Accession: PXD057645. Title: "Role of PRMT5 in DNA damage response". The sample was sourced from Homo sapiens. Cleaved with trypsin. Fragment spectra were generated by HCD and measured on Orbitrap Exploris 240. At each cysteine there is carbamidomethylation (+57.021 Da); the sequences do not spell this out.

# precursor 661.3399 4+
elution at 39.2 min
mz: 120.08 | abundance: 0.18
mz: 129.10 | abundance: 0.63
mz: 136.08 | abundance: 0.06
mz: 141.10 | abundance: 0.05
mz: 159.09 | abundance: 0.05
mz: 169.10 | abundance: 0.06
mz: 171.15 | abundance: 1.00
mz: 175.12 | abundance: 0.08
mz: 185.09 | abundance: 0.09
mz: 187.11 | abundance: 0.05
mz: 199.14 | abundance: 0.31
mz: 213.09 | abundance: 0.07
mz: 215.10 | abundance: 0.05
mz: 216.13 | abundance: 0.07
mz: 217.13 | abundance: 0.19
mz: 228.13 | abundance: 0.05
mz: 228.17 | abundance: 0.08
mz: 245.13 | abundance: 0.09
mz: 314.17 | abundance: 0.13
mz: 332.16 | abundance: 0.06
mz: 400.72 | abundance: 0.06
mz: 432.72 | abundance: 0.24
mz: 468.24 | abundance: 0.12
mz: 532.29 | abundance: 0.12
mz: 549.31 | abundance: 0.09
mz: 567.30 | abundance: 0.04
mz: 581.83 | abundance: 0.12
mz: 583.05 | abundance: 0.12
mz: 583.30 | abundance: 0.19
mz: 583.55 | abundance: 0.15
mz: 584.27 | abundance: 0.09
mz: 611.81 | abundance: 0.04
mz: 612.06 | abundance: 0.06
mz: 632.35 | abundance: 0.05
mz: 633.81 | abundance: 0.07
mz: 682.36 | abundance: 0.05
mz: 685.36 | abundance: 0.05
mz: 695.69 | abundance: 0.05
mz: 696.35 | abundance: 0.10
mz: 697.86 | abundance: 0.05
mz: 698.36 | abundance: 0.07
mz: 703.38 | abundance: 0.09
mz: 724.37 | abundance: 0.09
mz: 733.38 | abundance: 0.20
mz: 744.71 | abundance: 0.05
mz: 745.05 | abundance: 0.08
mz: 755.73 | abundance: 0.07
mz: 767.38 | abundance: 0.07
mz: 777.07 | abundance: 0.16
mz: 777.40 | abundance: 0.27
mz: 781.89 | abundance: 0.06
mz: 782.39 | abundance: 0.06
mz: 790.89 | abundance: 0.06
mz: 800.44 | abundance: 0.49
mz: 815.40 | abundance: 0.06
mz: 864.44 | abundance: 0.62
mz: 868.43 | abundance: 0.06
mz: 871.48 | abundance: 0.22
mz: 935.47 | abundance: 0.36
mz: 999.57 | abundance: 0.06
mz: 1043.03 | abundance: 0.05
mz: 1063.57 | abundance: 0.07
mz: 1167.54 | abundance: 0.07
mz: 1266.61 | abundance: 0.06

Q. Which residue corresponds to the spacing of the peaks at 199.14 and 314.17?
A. Gap of 115.03 observed, consistent with residue mass 115.03 for aspartate (D).

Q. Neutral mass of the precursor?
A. Evaluating 4 × (m/z − 1.00728) gives 2641.330 Da.

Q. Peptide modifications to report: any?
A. Yes. On the peptide: oxidation on M18.

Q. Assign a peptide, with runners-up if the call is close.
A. VVDPFSKKDWYDVKAPAM[+15.9949]FNIR
ID confidence: confident
Competing matches: none in contention

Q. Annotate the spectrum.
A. 120.08 (F immonium), 136.08 (Y immonium), 141.10 (int. AP-CO), 159.09 (W immonium), 169.10 (int. AP), 171.15 (a2), 175.12 (y1), 185.09 (int. DP-CO), 187.11 (int. VD-CO), 199.14 (b2), 213.09 (int. DP), 215.10 (int. VD), 216.13 (int. SK), 217.13 (int. PF-CO), 228.13 (int. NI), 228.17 (int. VK), 245.13 (int. PF), 314.17 (b3), 332.16 (int. PFS), 400.72 (y7-CH4SO++), 432.72 (y7++), 468.24 (y8++), 532.29 (y9++), 549.31 (y4), 581.83 (y10++), 583.05 (y19++++), 583.30 (y19++++ iso1), 583.55 (y19++++ iso2), 611.81 (y20++++), 612.06 (y20++++ iso1), 632.35 (y5-CH4SO), 695.69 (y17+++), 696.35 (y5), 744.71 (y18+++), 745.05 (y18+++ iso1), 767.38 (y6), 777.07 (y19+++), 777.40 (y19+++ iso1), 800.44 (y7-CH4SO), 815.40 (y20+++), 864.44 (y7), 871.48 (y8-CH4SO), 935.47 (y8), 999.57 (y9-CH4SO), 1043.03 (y17++), 1063.57 (y9)